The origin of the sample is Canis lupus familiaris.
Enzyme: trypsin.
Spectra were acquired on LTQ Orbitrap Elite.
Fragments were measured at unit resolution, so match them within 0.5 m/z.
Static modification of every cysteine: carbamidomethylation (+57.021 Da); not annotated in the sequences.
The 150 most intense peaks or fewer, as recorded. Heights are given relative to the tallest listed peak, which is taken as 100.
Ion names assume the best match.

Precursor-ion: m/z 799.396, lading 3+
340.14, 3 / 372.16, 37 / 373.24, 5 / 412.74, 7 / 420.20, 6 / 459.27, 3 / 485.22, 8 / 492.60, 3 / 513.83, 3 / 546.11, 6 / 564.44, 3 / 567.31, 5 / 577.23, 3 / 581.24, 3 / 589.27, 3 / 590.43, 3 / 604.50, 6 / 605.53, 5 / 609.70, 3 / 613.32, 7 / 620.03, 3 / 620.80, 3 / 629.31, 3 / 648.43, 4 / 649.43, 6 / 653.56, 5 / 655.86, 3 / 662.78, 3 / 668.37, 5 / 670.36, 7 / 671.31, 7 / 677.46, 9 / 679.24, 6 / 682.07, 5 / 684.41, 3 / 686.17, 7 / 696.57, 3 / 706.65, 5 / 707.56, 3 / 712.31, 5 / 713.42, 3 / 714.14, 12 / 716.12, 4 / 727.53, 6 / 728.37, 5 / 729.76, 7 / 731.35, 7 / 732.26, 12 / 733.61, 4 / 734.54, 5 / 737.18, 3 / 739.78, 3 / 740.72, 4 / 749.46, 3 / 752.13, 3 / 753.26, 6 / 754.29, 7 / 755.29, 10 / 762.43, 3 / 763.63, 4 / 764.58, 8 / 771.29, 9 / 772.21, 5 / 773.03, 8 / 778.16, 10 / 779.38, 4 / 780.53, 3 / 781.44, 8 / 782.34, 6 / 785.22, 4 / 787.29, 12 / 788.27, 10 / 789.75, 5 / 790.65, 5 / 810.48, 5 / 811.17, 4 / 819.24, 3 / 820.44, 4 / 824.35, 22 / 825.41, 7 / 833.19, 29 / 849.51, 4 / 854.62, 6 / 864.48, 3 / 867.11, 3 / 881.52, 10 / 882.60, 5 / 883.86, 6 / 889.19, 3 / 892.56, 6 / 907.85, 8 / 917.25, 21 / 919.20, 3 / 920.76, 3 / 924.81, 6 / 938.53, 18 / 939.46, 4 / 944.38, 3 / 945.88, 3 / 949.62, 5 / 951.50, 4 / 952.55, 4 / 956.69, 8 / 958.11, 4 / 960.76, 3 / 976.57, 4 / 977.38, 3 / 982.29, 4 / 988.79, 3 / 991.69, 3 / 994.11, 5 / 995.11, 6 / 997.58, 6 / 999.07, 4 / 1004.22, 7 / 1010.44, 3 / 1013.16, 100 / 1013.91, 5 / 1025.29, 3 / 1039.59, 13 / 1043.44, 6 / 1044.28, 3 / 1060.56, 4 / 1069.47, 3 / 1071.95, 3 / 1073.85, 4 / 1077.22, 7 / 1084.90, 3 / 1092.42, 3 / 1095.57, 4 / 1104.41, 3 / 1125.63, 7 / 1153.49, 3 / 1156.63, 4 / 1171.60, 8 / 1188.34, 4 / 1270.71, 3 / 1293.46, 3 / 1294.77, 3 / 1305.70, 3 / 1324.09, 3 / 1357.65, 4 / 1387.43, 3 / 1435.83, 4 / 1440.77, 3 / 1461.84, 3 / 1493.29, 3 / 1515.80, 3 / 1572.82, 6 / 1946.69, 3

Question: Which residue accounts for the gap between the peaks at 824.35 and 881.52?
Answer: Measured gap 57.17 versus residue mass 57.02: a match to glycine (G).

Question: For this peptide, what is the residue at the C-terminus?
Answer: The residue is lysine (K).

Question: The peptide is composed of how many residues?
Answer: Number of residues: 24.

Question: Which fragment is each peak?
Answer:
| m/z | ion |
|---|---|
| 372.16 | y3 |
| 485.22 | y4 |
| 824.35 | y8 |
| 881.52 | y9 |
| 938.53 | y10 |
| 677.46 | y13²⁺ |
| 833.19 | y16²⁺ |
| 917.25 | y18²⁺ |
| 420.20 | b4 |
| 732.26 | b8 |
| 1043.44 | b11 |
| 1171.60 | b12 |
| 1357.65 | b13 |
| 787.29 | b16²⁺ |
| 956.69 | b20²⁺ |
| 1013.16 | b21²⁺ |
| 907.85 | y18-H2O²⁺ |
| 714.14 | b8-H2O |
| 778.16 | b16-H2O²⁺ |
| 1039.59 | y11 or y21²⁺ |
| 373.24 | y3 13C |
| 825.41 | y8 13C |
| 882.60 | y9 13C |
| 939.46 | y10 13C |
| 1044.28 | b11 13C |

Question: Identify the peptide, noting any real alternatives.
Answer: CSATGSPAPTLQWTGGPGGQIPQK - 99%

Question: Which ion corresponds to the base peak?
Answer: The peak at m/z 1013.16 belongs to b21²⁺, i.e. the first 21 residues (CSATGSPAPTLQWTGGPGGQI), charge 2+.

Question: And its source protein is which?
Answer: Basement membrane-specific heparan sulfate proteoglycan core protein (HSPG2, A0A8C0RAX9), residues 1826 to 1849 (other genes whose proteins hold it: 1).